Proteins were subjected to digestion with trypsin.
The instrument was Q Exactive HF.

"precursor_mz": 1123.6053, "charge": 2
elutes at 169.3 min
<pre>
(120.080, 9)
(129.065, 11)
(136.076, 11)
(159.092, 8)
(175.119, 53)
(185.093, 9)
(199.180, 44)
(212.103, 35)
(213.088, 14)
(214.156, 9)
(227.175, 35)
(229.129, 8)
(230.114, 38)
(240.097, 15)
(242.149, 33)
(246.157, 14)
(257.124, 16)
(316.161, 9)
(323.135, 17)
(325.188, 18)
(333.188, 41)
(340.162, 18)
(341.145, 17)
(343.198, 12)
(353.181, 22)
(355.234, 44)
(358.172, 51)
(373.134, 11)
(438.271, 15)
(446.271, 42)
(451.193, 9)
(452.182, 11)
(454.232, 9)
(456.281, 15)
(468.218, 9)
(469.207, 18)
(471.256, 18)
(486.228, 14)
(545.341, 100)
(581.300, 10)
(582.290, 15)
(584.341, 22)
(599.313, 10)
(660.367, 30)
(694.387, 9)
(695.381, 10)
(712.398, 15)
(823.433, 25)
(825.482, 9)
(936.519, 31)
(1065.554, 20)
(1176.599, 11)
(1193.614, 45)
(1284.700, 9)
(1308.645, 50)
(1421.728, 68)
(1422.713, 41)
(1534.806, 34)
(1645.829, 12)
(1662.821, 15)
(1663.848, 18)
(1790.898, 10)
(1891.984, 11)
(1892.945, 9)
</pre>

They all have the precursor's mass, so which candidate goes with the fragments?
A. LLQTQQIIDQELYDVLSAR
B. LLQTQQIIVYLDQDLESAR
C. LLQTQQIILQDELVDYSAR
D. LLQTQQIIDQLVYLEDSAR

The answer is A.

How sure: high, 99%
Annotated peaks: 136.076 -> Imm-Y; 175.119 -> y1; 199.180 -> a2; 212.103 -> int(QT-H2O); 214.156 -> int(LQ-CO); 227.175 -> b2; 229.129 -> y2-NH3; 230.114 -> int(QT); 242.149 -> int(LQ); 246.157 -> y2; 257.124 -> int(QQ); 316.161 -> y3-NH3; 325.188 -> int(LQT-H2O); 333.188 -> y3; 340.162 -> int(QTQ-H2O); 343.198 -> int(LQT); 355.234 -> b3; 358.172 -> int(QTQ); 373.134 -> int(DQE); 438.271 -> b4-H2O; 446.271 -> y4; 456.281 -> b4; 471.256 -> int(LQTQ); 486.228 -> int(QTQQ); 545.341 -> y5; 584.341 -> b5; 660.367 -> y6; 694.387 -> b6-H2O; 712.398 -> b6; 823.433 -> y7; 825.482 -> b7; 936.519 -> y8; 1065.554 -> y9; 1176.599 -> y10-NH3; 1193.614 -> y10; 1308.645 -> y11; 1421.728 -> y12; 1534.806 -> y13; 1645.829 -> y14-NH3; 1891.984 -> y16